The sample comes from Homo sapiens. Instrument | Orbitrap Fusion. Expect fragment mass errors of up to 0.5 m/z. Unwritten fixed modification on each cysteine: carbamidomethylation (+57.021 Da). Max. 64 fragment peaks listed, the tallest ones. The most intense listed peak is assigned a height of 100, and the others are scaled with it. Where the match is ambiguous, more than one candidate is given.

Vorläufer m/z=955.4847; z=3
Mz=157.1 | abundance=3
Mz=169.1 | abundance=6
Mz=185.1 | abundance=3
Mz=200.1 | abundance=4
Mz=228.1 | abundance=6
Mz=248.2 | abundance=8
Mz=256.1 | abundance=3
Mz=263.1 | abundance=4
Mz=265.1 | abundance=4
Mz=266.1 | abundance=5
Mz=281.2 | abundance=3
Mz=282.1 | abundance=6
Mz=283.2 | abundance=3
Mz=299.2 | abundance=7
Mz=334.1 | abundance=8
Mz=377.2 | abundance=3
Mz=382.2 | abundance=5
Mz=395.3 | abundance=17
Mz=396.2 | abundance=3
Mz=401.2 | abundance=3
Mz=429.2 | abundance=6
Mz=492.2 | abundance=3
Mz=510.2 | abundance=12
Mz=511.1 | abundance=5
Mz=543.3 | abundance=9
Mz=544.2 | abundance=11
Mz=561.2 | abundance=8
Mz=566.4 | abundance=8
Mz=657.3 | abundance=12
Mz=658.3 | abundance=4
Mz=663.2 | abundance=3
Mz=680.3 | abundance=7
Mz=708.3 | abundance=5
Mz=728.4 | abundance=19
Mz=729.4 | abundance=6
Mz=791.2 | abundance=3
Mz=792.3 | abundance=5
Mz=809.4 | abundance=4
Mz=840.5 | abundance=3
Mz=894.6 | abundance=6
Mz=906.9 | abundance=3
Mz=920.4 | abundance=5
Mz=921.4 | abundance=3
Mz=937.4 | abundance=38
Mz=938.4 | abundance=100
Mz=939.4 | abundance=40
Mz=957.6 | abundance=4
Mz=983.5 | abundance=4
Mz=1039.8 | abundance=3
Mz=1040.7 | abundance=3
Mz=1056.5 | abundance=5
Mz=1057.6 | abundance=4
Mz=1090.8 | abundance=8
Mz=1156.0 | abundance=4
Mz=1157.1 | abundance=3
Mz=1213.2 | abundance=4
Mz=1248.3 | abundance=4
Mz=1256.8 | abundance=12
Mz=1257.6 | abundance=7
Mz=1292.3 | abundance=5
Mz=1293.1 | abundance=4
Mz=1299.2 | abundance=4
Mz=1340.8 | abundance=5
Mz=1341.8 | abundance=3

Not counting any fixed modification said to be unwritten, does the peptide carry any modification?
Yes. Mods: a heavy SILAC label on R11 and a heavy SILAC label on K27.

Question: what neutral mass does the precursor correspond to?
2863.432 Da = 3 × (m/z − 1.00728).

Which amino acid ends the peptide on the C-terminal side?
Lysine (K).

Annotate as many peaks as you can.
382.2 (y3+ +VQK[+8.0142]), 566.4 (y5+ +PS), 680.3 (y6+ +N), 1056.5 (y9+ +NFD), 1090.8 (y20++), 1156.0 (y21++ +M), 1213.2 (y22++ +N), 1256.8 (y23++ +S), 1340.8 (y25++ +PA), 185.1 (b2+ +LA), 282.1 (b3+ +P), 157.1 (a2+), 657.3 (a7+), 1057.6 (y9+ isotope)

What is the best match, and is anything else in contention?
LAPASNMTSQR[+10.0083]PVSSTGINFDNPSVQK[+8.0142] (99%)

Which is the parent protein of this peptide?
Nuclear receptor coactivator 5 (NCOA5, Q9HCD5), residues 516 to 542.